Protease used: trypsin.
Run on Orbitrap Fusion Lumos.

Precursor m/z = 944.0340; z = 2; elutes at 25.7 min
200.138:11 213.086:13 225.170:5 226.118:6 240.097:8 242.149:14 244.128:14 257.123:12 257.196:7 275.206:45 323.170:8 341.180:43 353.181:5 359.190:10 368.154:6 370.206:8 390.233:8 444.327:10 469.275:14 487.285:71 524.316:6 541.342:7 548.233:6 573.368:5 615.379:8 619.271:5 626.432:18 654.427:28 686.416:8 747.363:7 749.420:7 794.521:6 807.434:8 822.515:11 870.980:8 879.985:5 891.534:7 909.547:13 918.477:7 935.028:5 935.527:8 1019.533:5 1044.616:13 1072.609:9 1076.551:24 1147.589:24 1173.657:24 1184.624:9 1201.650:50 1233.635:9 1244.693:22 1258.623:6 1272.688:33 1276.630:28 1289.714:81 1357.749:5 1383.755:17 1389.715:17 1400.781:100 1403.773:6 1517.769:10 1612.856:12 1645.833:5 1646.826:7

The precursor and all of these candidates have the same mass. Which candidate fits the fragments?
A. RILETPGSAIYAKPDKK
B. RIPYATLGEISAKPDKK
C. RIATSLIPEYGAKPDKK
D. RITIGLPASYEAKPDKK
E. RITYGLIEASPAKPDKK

The answer is D. How many b and y ions match? 11 for A, 13 for B, 11 for C, 17 for D and 11 for E.

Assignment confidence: 0.99
Interpreted peaks:
int. AK	200.138
int. PD	213.086
int. DK	244.128
y2-H2O	257.196
y2	275.206
int. KPD	341.180
y3	390.233
y4-H2O	469.275
y4	487.285
b5-NH3	524.316
b5	541.342
int. PASYE	548.233
y5	615.379
int. PASYEA	619.271
a6	626.432
b6	654.427
y6	686.416
b14++	749.420
a8	794.521
b8	822.515
b16++	870.980
b9-H2O	891.534
b9	909.547
precursor-H2O++	935.028
precursor-NH3++	935.527
a10	1044.616
b10	1072.609
a11	1173.657
b11-NH3	1184.624
b11	1201.650
y11	1233.635
a12	1244.693
b12	1272.688
b13-NH3	1383.755
b13	1400.781
b15	1612.856